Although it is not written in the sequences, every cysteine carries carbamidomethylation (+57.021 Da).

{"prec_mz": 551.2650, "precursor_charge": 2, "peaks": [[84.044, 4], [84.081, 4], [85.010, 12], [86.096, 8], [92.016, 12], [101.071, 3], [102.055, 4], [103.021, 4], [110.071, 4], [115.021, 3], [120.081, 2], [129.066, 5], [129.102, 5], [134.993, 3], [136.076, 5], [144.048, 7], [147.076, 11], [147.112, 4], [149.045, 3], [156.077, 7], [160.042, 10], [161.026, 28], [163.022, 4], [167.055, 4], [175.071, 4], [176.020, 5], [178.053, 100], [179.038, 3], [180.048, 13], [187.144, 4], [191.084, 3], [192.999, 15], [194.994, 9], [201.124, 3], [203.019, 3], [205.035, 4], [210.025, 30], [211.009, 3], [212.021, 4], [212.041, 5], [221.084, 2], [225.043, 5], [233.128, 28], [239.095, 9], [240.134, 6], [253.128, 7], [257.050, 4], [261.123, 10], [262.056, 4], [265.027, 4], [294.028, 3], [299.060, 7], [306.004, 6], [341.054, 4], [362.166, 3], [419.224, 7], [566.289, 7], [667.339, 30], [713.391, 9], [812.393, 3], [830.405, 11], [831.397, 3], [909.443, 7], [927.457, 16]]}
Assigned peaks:
* 147.112 = y1 +K
* 419.224 = y5
* 566.289 = y6 +F
* 667.339 = y7 +T
* 927.457 = y9 +YP
* 175.071 = b2 +SS
* 129.102 = y1-H2O
* 909.443 = y9-H2O
* 147.076 = a2
* 84.081 = imm. K-NH3
* 120.081 = imm. F
* 136.076 = imm. Y
ID: SSYPTFGGGTK (confidence 50%) or SSPYTFGGGTK (confidence 45%)
Two adjacent residues could be the other way round.

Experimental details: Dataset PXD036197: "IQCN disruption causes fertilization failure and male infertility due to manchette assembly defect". The biological material was derived from Mus musculus. Sample details: strain: C57BL/6J; material: testis; time: 8 weeks of age; extract: calmodulin immunoprecipitation eluate. Peptides were generated by digestion with trypsin. Spectrometer: Q Exactive HF. Fragments with a clear isotope pattern were recalculated as singly charged ions.